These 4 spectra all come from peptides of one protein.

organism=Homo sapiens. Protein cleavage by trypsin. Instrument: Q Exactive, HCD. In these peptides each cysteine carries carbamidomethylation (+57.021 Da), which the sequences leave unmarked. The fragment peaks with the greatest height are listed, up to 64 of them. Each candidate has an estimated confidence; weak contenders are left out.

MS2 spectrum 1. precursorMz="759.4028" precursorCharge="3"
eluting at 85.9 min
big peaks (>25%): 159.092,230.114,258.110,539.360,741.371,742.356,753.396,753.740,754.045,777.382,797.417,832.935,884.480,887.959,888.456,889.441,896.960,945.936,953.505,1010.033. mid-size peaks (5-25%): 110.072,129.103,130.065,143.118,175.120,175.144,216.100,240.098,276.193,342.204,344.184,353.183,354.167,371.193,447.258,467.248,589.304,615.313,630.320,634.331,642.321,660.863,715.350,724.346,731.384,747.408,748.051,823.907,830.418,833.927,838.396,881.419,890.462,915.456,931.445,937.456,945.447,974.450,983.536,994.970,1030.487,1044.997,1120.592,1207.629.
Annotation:
H immonium: 110.072
y1: 175.120
internal QS: 216.100
a2: 230.114
b2-18: 240.098
b2: 258.110
b3-18: 353.183
b3-17: 354.167
b3: 371.193
b4-17: 467.248
y5: 634.331
y11^2+: 660.863
y6: 747.408
prec-18^3+: 753.396
y14^2+: 797.417
y15^2+: 832.935
y7: 884.480
y16-18^2+: 887.959
y16-17^2+: 888.456
y16^2+: 896.960
y17^2+: 953.505
y8: 983.536
y18^2+: 1010.033
y9: 1120.592
y10: 1207.629
Peptide call: QEILQASGELSHVHIQSMLR (prob. 0.99)

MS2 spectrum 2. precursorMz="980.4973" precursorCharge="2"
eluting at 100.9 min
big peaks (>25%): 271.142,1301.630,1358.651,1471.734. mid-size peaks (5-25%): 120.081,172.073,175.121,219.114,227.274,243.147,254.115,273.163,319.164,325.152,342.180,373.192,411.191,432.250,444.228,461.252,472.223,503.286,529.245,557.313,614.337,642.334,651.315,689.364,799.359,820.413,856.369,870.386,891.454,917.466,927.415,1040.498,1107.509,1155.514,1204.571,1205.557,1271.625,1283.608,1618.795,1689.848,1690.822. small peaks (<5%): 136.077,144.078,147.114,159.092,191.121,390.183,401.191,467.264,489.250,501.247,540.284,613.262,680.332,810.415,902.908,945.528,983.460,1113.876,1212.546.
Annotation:
F immonium: 120.081
a2: 144.078
y1: 147.114
W immonium: 159.092
b2: 172.073
internal AF-28: 191.121
internal AF: 219.114
a3: 243.147
b3-17: 254.115
b3: 271.142
y3: 319.164
b4-17: 325.152
b4: 342.180
internal PPSE: 411.191
y4: 432.250
a5: 461.252
b5-17: 472.223
b5: 489.250
y5: 503.286
b7-17: 642.334
y12^2+: 651.315
y6: 689.364
y7: 820.413
y8: 891.454
y10: 1107.509
y11: 1204.571
b13: 1271.625
y12-18: 1283.608
y12: 1301.630
y13: 1358.651
y14: 1471.734
y15: 1618.795
y16: 1689.848
Peptide call: NGVAFLGPPSEAMWALGDK (prob. 0.90)

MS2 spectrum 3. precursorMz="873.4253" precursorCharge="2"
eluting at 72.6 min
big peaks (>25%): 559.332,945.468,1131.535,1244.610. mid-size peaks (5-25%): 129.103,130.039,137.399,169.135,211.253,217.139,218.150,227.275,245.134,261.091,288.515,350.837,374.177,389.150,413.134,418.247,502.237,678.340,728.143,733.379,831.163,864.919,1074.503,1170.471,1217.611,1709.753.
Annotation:
a2: 217.139
b2: 245.134
internal ME: 261.091
b3: 374.177
internal MEQ: 389.150
y3: 418.247
b4: 502.237
y12-17^2+: 678.340
y6: 733.379
prec-17^2+: 864.919
y8: 945.468
y9: 1074.503
y10: 1131.535
y11: 1244.610
Peptide call: LMEQLGEPDLSDKDR (prob. 0.99)

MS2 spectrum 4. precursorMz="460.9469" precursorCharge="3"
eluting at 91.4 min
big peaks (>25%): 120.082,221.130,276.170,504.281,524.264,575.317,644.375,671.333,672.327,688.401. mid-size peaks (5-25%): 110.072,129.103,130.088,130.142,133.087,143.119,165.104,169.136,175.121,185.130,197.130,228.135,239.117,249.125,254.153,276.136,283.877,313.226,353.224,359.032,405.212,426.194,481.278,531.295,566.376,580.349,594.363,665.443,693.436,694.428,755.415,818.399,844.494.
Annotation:
a2: 143.119
y1: 175.121
b3: 228.135
internal PVG: 254.153
y2: 276.170
y3: 405.212
y4: 504.281
y5: 575.317
b7: 594.363
a8: 665.443
y6: 688.401
b8: 693.436
y8: 844.494
Peptide call: LGGIPVGVIAVETR (prob. 0.99)

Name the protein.
Acetyl-CoA carboxylase 2 (ACACB, O00763).